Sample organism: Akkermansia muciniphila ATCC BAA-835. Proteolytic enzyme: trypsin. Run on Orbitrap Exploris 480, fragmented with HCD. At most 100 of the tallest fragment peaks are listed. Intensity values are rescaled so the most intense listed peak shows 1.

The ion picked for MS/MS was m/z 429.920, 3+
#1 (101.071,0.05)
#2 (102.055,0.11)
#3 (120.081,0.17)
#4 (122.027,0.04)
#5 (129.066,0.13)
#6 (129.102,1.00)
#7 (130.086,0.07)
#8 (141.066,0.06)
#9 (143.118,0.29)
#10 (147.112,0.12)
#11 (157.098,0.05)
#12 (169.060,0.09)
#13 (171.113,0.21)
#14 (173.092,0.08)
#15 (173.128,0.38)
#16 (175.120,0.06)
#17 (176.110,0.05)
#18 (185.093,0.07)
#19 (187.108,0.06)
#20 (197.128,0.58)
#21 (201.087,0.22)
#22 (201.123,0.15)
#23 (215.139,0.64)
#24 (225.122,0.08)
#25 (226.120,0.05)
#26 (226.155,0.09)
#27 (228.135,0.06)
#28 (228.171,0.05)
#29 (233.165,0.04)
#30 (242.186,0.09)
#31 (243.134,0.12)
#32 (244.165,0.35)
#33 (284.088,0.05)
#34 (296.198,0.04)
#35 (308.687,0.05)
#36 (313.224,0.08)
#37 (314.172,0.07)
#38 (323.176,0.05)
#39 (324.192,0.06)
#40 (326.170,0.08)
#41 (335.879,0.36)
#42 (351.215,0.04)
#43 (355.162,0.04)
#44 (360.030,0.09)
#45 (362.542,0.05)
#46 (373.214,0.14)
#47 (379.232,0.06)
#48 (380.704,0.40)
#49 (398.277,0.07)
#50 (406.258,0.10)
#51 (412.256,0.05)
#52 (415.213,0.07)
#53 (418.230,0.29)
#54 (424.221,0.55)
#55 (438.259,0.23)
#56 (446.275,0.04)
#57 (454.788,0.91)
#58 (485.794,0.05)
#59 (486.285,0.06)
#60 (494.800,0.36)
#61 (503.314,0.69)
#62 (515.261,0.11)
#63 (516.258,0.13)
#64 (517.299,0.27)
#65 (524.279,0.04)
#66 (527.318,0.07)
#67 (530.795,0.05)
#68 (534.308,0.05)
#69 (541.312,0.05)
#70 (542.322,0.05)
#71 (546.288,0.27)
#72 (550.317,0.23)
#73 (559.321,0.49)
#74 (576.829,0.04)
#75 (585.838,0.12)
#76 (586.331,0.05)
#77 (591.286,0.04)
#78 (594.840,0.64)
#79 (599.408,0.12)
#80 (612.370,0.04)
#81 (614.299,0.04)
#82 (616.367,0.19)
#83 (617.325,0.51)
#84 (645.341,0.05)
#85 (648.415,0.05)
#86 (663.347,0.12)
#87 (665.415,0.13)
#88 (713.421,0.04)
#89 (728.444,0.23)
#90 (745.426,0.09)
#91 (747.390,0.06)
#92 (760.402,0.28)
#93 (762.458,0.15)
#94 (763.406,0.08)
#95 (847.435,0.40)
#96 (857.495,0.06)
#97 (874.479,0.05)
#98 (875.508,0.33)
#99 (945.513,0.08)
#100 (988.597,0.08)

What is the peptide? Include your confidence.
VAELFEARKPK (confidence 99%)

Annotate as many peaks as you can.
{"147.112": "y1 +K", "244.165": "y2 +P", "728.444": "y6", "875.508": "y7 +F", "438.259": "y7^2", "988.597": "y8 +L", "494.800": "y8^2", "559.321": "y9^2 +E", "594.840": "y10^2 +A", "171.113": "b2 +VA", "129.102": "y1-H2O", "130.086": "y1-NH3", "226.155": "y2-H2O", "857.495": "y7-H2O", "485.794": "y8-H2O^2", "486.285": "y8-NH3^2", "550.317": "y9-H2O^2", "585.838": "y10-H2O^2", "586.331": "y10-NH3^2", "143.118": "a2", "314.172": "internal-AEL", "102.055": "Imm-E", "120.081": "Imm-F"}
Likely co-fragmented peptide: EITVSPEQMKK (3+, m/z 430.56): b2 243.134, y4 534.308, y5 663.347, y6 760.402, y7 847.435